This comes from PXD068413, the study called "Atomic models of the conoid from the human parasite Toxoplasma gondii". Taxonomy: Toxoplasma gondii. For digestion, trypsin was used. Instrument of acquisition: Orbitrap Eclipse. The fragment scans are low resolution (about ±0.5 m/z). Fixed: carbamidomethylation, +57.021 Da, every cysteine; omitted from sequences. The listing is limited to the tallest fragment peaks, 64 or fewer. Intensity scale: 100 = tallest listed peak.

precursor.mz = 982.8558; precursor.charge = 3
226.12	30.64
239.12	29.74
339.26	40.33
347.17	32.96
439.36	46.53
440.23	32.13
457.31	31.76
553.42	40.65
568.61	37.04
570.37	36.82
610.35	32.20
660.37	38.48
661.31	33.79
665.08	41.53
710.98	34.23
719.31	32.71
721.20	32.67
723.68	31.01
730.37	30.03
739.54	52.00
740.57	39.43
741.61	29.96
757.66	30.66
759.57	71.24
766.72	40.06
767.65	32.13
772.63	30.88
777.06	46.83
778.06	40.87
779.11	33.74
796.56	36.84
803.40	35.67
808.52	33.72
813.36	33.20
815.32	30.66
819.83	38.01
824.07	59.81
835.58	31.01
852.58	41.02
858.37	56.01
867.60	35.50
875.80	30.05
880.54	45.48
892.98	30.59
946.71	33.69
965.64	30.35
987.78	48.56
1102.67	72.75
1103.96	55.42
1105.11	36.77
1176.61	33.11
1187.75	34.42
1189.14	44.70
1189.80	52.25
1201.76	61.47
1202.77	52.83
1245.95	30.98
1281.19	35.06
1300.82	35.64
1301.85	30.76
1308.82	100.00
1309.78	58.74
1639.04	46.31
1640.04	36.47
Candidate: LGNTALGGGGDKPAVPQLVVDEVVVVDDGR
Estimated probability: 90%
PTMs: none
Formula: C127H212N36O44
Theoretical neutral mass: 2945.5458 Da
Error: -0.1 ppm
Intensity explained: 40%
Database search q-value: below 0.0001
Source protein: Uncharacterized protein (TGME49_295420, A0A125YIK6)
Taxon: Toxoplasma gondii
Residues whose order the peaks leave open: L1-T4, G10-V15, P16-L18, E22-V23, V25-D27, D28-R30
Assigned peaks:
347.17,y3
660.37,y6
759.57,y7
987.78,y9
1102.67,y10
1201.76,y11
1300.82,y12
1639.04,y15
1103.96,y21++
1189.14,y24++
1245.95,y25++
1281.19,y26++
457.31,b5
570.37,b6
1308.82,b15
824.07,b18++
439.36,b5-H2O
1202.77,y11 iso1
1301.85,y12 iso1
1309.78,b15 iso1
1640.04,y15 iso1